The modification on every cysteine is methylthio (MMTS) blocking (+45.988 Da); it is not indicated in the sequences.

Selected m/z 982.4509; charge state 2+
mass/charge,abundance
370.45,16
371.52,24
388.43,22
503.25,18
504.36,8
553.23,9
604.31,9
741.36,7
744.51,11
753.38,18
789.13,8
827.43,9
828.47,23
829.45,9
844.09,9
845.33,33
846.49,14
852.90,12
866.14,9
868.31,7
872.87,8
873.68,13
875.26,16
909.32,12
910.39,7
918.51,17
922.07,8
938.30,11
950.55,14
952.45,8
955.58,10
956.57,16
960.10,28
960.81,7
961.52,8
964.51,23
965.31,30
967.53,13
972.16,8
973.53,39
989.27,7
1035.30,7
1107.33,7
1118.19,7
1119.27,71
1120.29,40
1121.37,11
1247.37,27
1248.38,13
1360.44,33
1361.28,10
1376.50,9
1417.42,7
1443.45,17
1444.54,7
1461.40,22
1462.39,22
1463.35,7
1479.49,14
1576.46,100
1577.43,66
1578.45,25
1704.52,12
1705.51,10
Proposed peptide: SQQDEERMDQLTN(+0.98)QLK
Estimated probability: 0.95
Modified residues: deamidation on N13 | Molecular formula: C78H130N24O33S | Calculated monoisotopic mass: 1962.8953 Da | Error: -4.1 ppm | Backbone bonds with an ion: 8 of 15 | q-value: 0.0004
Interpreted peaks: y4 503.25 | y4 isotope 504.36 | y5 604.31 | y12++ 753.38 | y7 845.33 | y7 isotope 846.49 | b14++ 852.90 | b15++ 909.32 | prec-H2O++ 973.53 | b9 1119.27 | b9 isotope 1120.29 | b10 or y10 1247.37 | b11 1360.44 | b11 isotope 1361.28 | y11 1376.50 | b12-H2O 1443.45 | b12 1461.40 | b12 isotope 1462.39 | b13 1576.46 | b13 isotope 1577.43 | b14 1704.52 | b14 isotope 1705.51

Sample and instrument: Organism of origin: Bemisia tabaci. Conditions of this sample: material: whole adult insects; medium: cotton seedlings. Digest: trypsin. The data come from LTQ Orbitrap Velos. Fragments were measured at unit resolution, so match them within 0.5 m/z.